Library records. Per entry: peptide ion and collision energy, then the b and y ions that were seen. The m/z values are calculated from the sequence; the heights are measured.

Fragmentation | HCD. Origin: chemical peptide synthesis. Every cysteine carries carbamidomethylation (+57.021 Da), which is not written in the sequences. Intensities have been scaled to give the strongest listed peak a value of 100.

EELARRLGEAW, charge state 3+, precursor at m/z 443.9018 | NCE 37
```text
205.0972|75 "y1";
259.0925|11 "b2";
276.1343|5 "y2";
300.1610|2 "b5²⁺";
378.2116|7 "b6²⁺";
444.2459|7 "y7²⁺";
463.2643|24 "b8²⁺";
479.7645|7 "y8²⁺";
527.7856|100 "b9²⁺";
536.3065|26 "y9²⁺";
563.3042|19 "b10²⁺";
599.3148|3 "b5";
600.8278|19 "y10²⁺";
1054.5640|3 "b9"
```

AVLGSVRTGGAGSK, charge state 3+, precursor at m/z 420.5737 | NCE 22
```text
147.1128|1 "y1";
171.1128|13 "b2";
234.1448|1 "y2";
284.1969|1 "b3";
291.1663|1 "y3";
341.2183|1 "b4";
342.2136|1 "b7²⁺";
362.2034|1 "y4";
367.2012|1 "y8²⁺";
416.7354|1 "y9²⁺";
419.2249|1 "y5";
428.2504|1 "b5";
460.2514|3 "y10²⁺";
476.2463|1 "y6";
488.7621|31 "y11²⁺";
545.3042|100 "y12²⁺";
577.2940|1 "y7";
594.8384|2 "y13²⁺";
733.3951|1 "y8";
976.5170|1 "y11"
```

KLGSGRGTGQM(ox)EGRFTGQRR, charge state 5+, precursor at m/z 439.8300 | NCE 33
```text
175.1190|100 "y1";
230.1430|2 "y3²⁺";
242.1863|5 "b2";
258.6537|6 "y4²⁺";
309.1775|4 "y5²⁺";
326.5178|85 "y8³⁺";
363.8538|5 "b11³⁺";
369.5320|8 "y9³⁺";
382.7117|10 "y6²⁺";
407.7301|10 "b9²⁺";
418.5438|4 "y10³⁺";
471.7594|9 "b10²⁺";
513.9197|4 "y13³⁺";
532.9268|11 "y14³⁺";
545.2771|34 "b11²⁺";
553.7943|10 "y9²⁺";
627.3120|16 "y10²⁺";
632.9784|12 "y17³⁺";
638.3091|13 "b13²⁺";
651.9855|41 "y18³⁺"
```

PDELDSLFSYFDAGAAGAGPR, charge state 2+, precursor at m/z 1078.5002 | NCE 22
```text
213.0870|8 "b2";
272.1717|10 "y2";
329.1932|36 "y3";
342.1296|26 "b3";
400.2303|9 "y4";
455.2137|35 "b4";
457.2518|37 "y5";
528.2889|34 "y6";
570.2406|71 "b5";
599.3260|16 "y7";
656.3475|48 "y8";
727.3846|52 "y9";
770.3567|63 "b7";
842.4115|54 "y10";
917.4251|54 "b8";
972.4603|10 "y19²⁺";
989.4799|84 "y11";
1004.4571|26 "b9";
1152.5432|60 "y12";
1167.5204|23 "b10";
1239.5753|100 "y13";
1314.5889|15 "b11";
1386.6437|95 "y14";
1429.6158|20 "b12";
1499.7278|17 "y15";
1586.7598|22 "y16";
1699.7487|6 "b16";
1701.7867|10 "y17"
```

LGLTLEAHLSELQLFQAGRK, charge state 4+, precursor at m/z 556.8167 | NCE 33
```text
147.1128|14 "y1";
171.1128|47 "b2";
216.1399|5 "y4²⁺";
280.1692|5 "y5²⁺";
284.1969|12 "b3";
353.7034|24 "y6²⁺";
360.2354|16 "y3";
385.2445|6 "b4";
410.2454|17 "y7²⁺";
431.2725|38 "y4";
474.2747|8 "y8²⁺";
474.7793|5 "b9²⁺";
509.6194|7 "y13³⁺";
530.8167|14 "y9²⁺";
533.2985|10 "y14³⁺";
559.3311|82 "y5";
576.3127|9 "y15³⁺";
582.8166|12 "b11²⁺";
614.0074|24 "y16³⁺";
638.8541|21 "y11²⁺";
639.3586|16 "b12²⁺";
647.6899|63 "y17³⁺";
685.3846|15 "y18³⁺";
695.3961|20 "y12²⁺";
703.3879|7 "b13²⁺";
704.3918|56 "y19³⁺";
706.3995|100 "y6";
763.9255|37 "y13²⁺";
799.4441|38 "y14²⁺";
819.4835|46 "y7";
835.4672|5 "b8";
863.9654|51 "y15²⁺";
920.5074|25 "y16²⁺";
947.5421|19 "y8";
948.5513|8 "b9";
971.0312|29 "y17²⁺";
1060.6262|5 "y9";
1164.6259|14 "b11";
1276.7008|11 "y11";
1277.7100|11 "b12"
```

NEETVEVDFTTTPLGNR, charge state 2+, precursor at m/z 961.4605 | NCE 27
```text
244.0928|38 "b2";
373.1354|19 "b3";
474.1831|33 "b4";
556.3202|74 "y5";
657.3679|32 "y6";
758.4155|31 "y7";
801.3625|19 "b7";
859.4632|37 "y8";
1006.5316|43 "y9";
1121.5586|99 "y10";
1220.6270|56 "y11";
1349.6696|100 "y12";
1448.7380|34 "y13";
1549.7856|24 "y14"
```

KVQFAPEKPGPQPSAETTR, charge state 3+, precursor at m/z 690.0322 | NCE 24
```text
175.1190|4 "y1";
228.1707|9 "b2";
356.2292|11 "b3";
377.2143|3 "y3";
381.1931|4 "y7²⁺";
493.7487|6 "y9²⁺";
503.2976|11 "b4";
513.2925|2 "b9²⁺";
541.8033|1 "b10²⁺";
570.7858|48 "y11²⁺";
574.3348|33 "b5";
577.2940|1 "y5";
634.8333|9 "y12²⁺";
654.3589|7 "b12²⁺";
664.3260|1 "y6";
699.3546|1 "y13²⁺";
747.8810|100 "y14²⁺";
761.3788|21 "y7";
783.3995|48 "y15²⁺";
800.4301|4 "b7";
846.4412|4 "b16²⁺";
856.9338|55 "y16²⁺";
920.9630|50 "y17²⁺";
928.5251|12 "b8";
947.4889|2 "b18²⁺";
970.4973|32 "y18²⁺";
986.4902|3 "y9";
1043.5116|4 "y10";
1082.5994|2 "b10";
1140.5643|15 "y11"
```

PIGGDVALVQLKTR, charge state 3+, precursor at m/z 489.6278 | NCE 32
```text
175.1190|42 "y1";
211.1441|42 "b2";
268.1656|13 "b3";
276.1666|18 "y2";
372.7400|14 "y6²⁺";
404.2616|26 "y3";
429.2820|9 "y7²⁺";
440.2140|17 "b5";
464.8005|17 "y8²⁺";
514.3348|12 "y9²⁺";
517.3456|51 "y4";
539.2824|18 "b6";
571.8482|9 "y10²⁺";
600.3589|10 "y11²⁺";
610.3195|46 "b7";
628.8697|81 "y12²⁺";
645.4042|100 "y5";
685.4117|20 "y13²⁺";
723.4036|22 "b8";
744.4727|80 "y6";
857.5567|56 "y7";
928.5938|51 "y8"
```